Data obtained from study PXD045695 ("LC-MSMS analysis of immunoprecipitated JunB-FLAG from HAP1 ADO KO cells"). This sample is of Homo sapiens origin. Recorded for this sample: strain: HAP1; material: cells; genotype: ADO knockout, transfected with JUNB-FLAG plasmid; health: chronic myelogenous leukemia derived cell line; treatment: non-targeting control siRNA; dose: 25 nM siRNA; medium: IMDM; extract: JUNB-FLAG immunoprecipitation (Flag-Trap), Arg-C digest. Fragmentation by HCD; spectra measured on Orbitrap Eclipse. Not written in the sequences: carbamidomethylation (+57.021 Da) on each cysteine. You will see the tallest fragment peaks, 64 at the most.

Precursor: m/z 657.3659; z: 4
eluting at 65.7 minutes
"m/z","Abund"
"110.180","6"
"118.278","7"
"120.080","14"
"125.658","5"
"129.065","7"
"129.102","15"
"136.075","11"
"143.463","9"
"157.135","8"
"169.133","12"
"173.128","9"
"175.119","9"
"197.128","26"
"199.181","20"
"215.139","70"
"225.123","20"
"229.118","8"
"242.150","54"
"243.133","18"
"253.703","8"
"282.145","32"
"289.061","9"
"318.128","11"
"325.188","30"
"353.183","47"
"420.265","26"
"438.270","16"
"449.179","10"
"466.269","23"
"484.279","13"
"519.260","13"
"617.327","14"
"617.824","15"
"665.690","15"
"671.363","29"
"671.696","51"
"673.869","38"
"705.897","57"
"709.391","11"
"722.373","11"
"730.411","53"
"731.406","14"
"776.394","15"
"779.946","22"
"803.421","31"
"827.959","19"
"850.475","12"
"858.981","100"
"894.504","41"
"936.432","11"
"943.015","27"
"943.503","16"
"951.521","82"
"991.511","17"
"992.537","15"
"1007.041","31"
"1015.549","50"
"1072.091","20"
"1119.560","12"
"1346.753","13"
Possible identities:
#1 EIGAILQNAGTVILELSKEKTNER 99%
PTMs: none; Chemical formula: C113H196N32O39; Error: +0.3 ppm; Intensity explained: 60%; Bonds covered: 14 of 23; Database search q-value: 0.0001; Organism: Homo sapiens; Observed mass: 2625.434 Da; Order not shown by the fragments: E1-I2, G3-I5, G10-T11, E15-L16, S17-K18, E19-K20, T21-E23
Peak identities:
mz,ion
175.119,y1
519.260,y4
776.394,y6
991.511,y8
617.327,y10^2
673.869,y11^2
730.411,y12^2
779.946,y13^2
858.981,y15^2
894.504,y16^2
951.521,y17^2
1015.549,y18^2
1072.091,y19^2
243.133,b2
484.279,b5
850.475,y15-NH3^2
943.015,y17-NH3^2
1007.041,y18-NH3^2
225.123,b2-H2O
282.145,b3-H2O
353.183,b4-H2O
466.269,b5-H2O
215.139,a2
129.065,internal GA
242.150,internal LQ
617.824,y10^2 M+1